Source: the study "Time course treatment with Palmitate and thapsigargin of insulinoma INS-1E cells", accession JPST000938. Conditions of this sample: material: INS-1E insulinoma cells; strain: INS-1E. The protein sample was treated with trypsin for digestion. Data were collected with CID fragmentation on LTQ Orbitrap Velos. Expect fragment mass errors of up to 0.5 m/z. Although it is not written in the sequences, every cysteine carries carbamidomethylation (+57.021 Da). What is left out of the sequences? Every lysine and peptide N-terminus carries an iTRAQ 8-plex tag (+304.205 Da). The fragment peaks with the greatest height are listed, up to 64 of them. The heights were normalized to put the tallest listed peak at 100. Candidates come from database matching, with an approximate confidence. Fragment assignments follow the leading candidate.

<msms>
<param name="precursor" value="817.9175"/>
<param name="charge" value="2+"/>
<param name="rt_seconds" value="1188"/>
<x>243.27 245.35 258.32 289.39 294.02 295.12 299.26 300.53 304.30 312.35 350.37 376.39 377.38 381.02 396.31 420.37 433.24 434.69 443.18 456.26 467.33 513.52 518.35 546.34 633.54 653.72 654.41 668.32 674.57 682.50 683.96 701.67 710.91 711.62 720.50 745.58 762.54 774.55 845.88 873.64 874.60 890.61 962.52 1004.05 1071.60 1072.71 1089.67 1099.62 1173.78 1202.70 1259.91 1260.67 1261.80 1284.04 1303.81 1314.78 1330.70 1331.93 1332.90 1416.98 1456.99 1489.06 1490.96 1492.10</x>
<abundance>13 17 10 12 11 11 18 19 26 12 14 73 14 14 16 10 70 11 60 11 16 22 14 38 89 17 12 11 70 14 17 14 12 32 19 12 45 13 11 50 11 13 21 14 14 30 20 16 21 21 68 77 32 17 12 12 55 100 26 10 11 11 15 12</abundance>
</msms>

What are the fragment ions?
m/z 304.30: y2
m/z 376.39: b1
m/z 377.38: b1 isotope
m/z 433.24: y3
m/z 518.35: a3
m/z 546.34: b3
m/z 633.54: y5
m/z 674.57: b4
m/z 745.58: b5
m/z 762.54: y6
m/z 873.64: b6
m/z 874.60: b6 isotope
m/z 890.61: y7
m/z 1071.60: y9-H2O
m/z 1089.67: y9
m/z 1202.70: y10 or b9
m/z 1259.91: y11
m/z 1314.78: b10-NH3
m/z 1331.93: b10
m/z 1332.90: b10 isotope

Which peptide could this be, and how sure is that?
AGLQAQEAEEER
Posterior probability: 0.99

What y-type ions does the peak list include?
y2, y3, y5, y6, y7, y9 and y11.

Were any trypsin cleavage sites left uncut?
None.

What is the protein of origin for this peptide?
Nesprin-2 (Syne2, A0A8I5ZNW6, Rattus norvegicus), residues 3349 to 3360.